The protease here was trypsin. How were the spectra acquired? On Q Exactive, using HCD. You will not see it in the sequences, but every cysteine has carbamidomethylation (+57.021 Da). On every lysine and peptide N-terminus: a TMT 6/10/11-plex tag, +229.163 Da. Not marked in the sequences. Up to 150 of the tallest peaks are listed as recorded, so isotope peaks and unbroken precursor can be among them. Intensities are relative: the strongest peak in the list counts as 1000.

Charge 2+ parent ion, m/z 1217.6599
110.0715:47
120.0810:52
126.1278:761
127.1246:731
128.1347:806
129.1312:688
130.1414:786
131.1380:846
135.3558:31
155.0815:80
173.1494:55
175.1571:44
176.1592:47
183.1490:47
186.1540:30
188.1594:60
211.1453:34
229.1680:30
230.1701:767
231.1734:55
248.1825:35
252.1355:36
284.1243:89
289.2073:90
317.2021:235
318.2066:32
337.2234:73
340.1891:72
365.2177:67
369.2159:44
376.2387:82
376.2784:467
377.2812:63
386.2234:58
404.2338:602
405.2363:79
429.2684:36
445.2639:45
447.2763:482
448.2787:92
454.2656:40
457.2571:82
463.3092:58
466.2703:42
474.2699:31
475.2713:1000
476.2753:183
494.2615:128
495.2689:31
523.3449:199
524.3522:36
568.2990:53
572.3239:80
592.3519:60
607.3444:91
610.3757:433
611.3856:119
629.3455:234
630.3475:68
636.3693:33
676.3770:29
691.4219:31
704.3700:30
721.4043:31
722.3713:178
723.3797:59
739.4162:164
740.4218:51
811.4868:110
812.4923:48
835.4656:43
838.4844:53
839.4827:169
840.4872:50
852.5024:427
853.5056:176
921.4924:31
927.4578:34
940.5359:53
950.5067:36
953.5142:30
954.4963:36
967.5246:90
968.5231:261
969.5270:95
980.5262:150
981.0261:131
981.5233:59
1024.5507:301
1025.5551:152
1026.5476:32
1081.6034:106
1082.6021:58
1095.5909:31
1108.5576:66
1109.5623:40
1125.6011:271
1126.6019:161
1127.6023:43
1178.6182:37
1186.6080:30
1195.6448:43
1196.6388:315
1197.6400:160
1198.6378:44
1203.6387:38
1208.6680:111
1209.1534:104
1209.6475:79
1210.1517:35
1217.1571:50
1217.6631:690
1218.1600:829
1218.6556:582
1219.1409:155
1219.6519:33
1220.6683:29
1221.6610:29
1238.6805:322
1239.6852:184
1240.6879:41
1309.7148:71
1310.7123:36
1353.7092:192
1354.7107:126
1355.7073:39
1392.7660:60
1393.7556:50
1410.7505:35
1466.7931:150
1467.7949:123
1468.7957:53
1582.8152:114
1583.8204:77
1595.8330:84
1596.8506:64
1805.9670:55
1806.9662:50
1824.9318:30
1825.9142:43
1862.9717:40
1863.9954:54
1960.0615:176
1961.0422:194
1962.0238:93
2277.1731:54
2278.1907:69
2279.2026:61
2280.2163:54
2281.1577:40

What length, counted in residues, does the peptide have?
It has 19 residues.

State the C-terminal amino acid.
The residue is lysine (K).

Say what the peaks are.
y1 376.2784; y2 523.3449; y3 610.3757; y4 739.4162; y5 852.5024; y6 967.5246; y7 1024.5507; y8 1125.6011; y9 1238.6805; y10 1353.7092; y11 1466.7931; y12 1595.8330; y14 1805.9670; y16 1960.0615; y16^2 980.5262; b1 317.2021; b2 404.2338; b3 475.2713; b4 572.3239; b5 629.3455; b7 839.4827; b8 968.5231; b9 1081.6034; b10 1196.6388; b11 1309.7148; b14 1582.8152; b16 1824.9318; y4-18 721.4043; y9-17 1221.6610; b2-18 386.2234; b3-18 457.2571; b8-18 950.5067; b10-18 1178.6182; b12-18 1392.7660; a1 289.2073; a2 376.2387; a3 447.2763; a7 811.4868; a8 940.5359; parent-17^2 1209.1534; parent^2 1217.6631; internal PG 155.0815; internal PL-28 183.1490; internal PL 211.1453; internal PGP 252.1355; internal PLE 340.1891; internal PGPL 365.2177; internal PGPLE 494.2615; internal PLELD 568.2990; internal PGPLEL 607.3444; imm(F) 120.0810; cleaved tag 230.1701; reporter ion 126.1278; reporter ion 127.1246; reporter ion 128.1347; reporter ion 129.1312; reporter ion 130.1414; reporter ion 131.1380; cleaved tag M+1 231.1734; b1 M+1 318.2066; y1 M+1 377.2812; b2 M+1 405.2363; a3 M+1 448.2787; b3 M+1 476.2753; internal PGPLE M+1 495.2689; y2 M+1 524.3522; b5 M+1 630.3475; y4 M+1 740.4218; a7 M+1 812.4923; b7 M+1 840.4872; y5 M+1 853.5056; b8 M+1 969.5270; y16^2 M+1 981.0261; y16^2 M+2 981.5233; y7 M+1 1025.5551; b9 M+1 1082.6021; y8 M+1 1126.6019; y8 M+2 1127.6023; b10 M+1 1197.6400; b10 M+2 1198.6378; parent-17^2 M+1 1209.6475; parent-17^2 M+2 1210.1517; parent^2 M+1 1218.1600; parent^2 M+2 1218.6556; y9 M+1 1239.6852; y9 M+2 1240.6879; b11 M+1 1310.7123; y10 M+1 1354.7107; y10 M+2 1355.7073; y11 M+1 1467.7949; y11 M+2 1468.7957; b14 M+1 1583.8204; y14 M+1 1806.9662

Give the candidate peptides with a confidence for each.
SSAPGPLELDLTGDLESFK
Estimated confidence: 0.99

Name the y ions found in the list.
y1, y2, y3, y4, y5, y6, y7, y8, y9, y10, y11, y12, y14 and y16.